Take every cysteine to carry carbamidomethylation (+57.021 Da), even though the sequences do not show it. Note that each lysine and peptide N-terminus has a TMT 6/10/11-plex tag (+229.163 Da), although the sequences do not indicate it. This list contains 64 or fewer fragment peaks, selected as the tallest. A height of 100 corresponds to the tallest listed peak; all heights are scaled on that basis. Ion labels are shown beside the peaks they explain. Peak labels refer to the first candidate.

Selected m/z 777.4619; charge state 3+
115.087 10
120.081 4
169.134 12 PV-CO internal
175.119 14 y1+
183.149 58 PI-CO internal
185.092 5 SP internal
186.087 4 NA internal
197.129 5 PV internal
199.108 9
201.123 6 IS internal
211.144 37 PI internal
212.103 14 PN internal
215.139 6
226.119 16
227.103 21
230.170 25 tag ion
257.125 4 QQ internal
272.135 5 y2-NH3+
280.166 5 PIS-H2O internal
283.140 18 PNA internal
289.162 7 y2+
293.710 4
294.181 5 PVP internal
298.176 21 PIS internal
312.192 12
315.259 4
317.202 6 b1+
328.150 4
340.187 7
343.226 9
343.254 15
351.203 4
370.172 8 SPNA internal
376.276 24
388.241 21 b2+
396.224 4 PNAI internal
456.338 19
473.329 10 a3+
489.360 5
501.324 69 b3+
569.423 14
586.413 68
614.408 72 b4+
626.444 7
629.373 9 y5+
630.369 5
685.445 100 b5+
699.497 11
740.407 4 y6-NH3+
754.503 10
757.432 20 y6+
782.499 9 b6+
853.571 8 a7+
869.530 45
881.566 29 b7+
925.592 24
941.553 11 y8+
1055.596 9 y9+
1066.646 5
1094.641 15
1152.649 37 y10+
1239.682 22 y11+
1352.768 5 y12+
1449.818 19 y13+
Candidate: SALIAPVPISPNAIQQIVNR (confidence 98%)
Modifications: only the fixed ones; Precursor mass error: -2.0 ppm; Share of listed intensity explained: 65%; Backbone bonds with an ion: 16 of 19; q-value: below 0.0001; Protein match: DUF1400 domain-containing protein (Synpcc7942_0391, Q31R96); Precursor neutral mass: 2329.364 Da
Further peaks fit a co-eluting peptide: LILGQDPQPLTPELPLK/3 at m/z 777.47, with 376.28 y1+, 456.34 b2+, 489.36 y2+, 569.42 b3+, 586.41 y3+, 626.44 b4+, 699.50 y4+, 754.50 b5+, 869.53 b6+, 925.59 y6+, 1094.64 b8+

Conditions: The sample was sourced from Synechococcus elongatus PCC 7942 = FACHB-805. Sample conditions: strain: PCC 7942. Peptides were produced with trypsin as the protease. The instrument used was Q Exactive HF.